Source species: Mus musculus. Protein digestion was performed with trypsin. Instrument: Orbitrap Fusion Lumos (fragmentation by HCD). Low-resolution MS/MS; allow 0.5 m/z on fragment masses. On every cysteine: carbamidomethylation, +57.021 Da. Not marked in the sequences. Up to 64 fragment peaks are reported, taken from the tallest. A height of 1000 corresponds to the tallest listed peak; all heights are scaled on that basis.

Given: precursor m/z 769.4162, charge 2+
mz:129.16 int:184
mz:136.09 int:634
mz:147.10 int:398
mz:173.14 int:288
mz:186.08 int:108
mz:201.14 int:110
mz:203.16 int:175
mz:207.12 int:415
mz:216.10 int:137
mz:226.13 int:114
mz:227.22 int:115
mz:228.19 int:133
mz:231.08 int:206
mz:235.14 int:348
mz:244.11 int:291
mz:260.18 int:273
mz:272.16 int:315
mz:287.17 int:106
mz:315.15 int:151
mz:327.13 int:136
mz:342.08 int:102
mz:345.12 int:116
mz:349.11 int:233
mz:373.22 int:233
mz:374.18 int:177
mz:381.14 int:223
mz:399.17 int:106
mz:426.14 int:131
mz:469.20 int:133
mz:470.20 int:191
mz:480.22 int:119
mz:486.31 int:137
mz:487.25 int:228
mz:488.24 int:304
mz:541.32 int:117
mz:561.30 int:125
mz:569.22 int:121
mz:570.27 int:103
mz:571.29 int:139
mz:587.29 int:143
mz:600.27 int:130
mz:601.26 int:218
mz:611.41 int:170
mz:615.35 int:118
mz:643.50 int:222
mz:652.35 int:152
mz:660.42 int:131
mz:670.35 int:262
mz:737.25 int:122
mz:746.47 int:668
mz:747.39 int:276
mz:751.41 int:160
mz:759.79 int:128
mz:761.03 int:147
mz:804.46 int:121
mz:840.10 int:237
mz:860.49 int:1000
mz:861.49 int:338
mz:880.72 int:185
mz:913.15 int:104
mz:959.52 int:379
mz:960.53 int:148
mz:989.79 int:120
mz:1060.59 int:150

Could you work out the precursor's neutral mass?
1536.818 Da, found by subtracting 1.00728 from the m/z and multiplying the difference by 2.

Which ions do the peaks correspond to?
147.10 (y1 +K), 260.18 (y2 +I), 373.22 (y3 +I), 486.31 (y4 +L), 746.47 (y6 +PY), 860.49 (y7 +N), 959.52 (y8 +V), 1060.59 (y9 +T), 652.35 (y11++ +NE), 235.14 (b2 +YA), 349.11 (b3 +N), 129.16 (y1-H2O), 561.30 (b5-H2O), 207.12 (a2), 747.39 (y6 isotope), 861.49 (y7 isotope), 960.53 (y8 isotope)

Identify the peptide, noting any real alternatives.
YANETVNPYLIIK
Probability: 0.99